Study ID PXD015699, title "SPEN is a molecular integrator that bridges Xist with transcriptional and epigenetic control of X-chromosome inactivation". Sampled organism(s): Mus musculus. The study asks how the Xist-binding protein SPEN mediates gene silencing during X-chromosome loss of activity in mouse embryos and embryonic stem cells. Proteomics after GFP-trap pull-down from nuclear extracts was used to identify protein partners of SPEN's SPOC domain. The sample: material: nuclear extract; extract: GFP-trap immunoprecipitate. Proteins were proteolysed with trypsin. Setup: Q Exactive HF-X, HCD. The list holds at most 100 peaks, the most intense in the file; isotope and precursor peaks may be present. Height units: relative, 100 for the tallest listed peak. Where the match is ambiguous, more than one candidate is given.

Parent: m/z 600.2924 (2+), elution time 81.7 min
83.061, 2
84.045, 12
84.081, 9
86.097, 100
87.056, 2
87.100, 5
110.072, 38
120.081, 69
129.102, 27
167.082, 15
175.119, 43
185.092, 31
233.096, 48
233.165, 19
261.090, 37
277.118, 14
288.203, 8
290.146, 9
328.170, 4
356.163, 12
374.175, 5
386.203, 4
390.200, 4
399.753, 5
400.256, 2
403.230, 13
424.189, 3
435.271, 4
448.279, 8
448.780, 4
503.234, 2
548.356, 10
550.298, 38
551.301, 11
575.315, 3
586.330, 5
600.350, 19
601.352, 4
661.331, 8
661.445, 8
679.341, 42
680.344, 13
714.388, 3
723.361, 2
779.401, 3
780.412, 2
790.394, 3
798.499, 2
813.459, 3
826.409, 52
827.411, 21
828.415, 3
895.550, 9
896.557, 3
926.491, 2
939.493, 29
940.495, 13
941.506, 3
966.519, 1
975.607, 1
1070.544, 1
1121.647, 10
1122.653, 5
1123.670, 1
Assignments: 84.045 immonium E-18, 86.097 immonium L/I, 87.100 immonium L/I isotope, 120.081 immonium F, 175.119 y1, 233.096 a2, 261.090 b2, 277.118 internal-FE, 290.146 y2, 356.163 b3-18, 374.175 b3, 386.203 y3-17, 390.200 internal-LFE, 403.230 y3, 424.189 internal-FEF, 503.234 b4-18, 550.298 y4, 551.301 y4 isotope, 661.331 y5-18, 679.341 y5, 680.344 y5 isotope, 826.409 y6, 827.411 y6 isotope, 828.415 y6 2nd isotope, 939.493 y7, 940.495 y7 isotope, 941.506 y7 2nd isotope, 1070.544 y8
Proposed peptides:
1) EMLFEFIDR (confidence 0.99)
Chemical formula: C55H82N12O16S
Intensity explained: 69%
Protein match: mRNA-capping enzyme (Rngtt, O55236)
Location: 556-564
Protein's organism: Mus musculus
Neutral mass: 1198.570 Da
Order taken from the database: none
Another precursor seems to contribute: LGVQQSLGWVHYMIHEPEPHILLFR, 5+, precursor 600.72. Ions: 435.271 y3, 548.356 y4, 798.499 y6, 895.550 y7, 1121.647 y9